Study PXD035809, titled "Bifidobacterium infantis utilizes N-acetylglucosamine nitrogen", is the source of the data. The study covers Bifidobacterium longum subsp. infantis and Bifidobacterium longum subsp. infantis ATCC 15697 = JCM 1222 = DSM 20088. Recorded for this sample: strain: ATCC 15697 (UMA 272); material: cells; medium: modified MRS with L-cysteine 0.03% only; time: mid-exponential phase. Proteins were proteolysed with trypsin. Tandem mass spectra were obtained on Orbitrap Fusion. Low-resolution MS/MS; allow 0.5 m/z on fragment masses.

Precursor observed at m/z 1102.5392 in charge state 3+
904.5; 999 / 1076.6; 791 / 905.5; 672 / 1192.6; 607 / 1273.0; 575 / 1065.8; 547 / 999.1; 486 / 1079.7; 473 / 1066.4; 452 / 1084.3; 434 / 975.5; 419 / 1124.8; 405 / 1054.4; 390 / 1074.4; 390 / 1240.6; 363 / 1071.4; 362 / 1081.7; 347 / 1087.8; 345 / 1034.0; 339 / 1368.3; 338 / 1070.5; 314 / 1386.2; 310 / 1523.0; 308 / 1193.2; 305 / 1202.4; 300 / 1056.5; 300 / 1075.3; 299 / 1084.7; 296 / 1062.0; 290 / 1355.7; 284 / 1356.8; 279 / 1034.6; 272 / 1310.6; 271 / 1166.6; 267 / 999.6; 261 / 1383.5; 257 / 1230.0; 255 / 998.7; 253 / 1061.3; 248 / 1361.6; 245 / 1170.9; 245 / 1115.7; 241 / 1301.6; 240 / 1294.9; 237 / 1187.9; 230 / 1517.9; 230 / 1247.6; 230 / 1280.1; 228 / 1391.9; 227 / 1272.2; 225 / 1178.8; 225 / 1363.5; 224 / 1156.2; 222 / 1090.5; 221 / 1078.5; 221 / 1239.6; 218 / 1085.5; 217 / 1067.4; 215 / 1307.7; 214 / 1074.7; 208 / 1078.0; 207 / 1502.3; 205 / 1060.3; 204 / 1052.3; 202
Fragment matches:
m/z 904.5: y8
m/z 975.5: y9
m/z 1076.6: y10
m/z 1310.6: y12
m/z 1355.7: b13
m/z 998.7: b19^2
m/z 1034.0: b20^2
m/z 1115.7: b21^2
m/z 1239.6: y11 or y23^2
m/z 905.5: y8 iso1
m/z 1356.8: b13 iso1
Suggested sequence: QTEAQAAQAEDLVNTIIQAAYTAPMDADTVR
Reliability: possible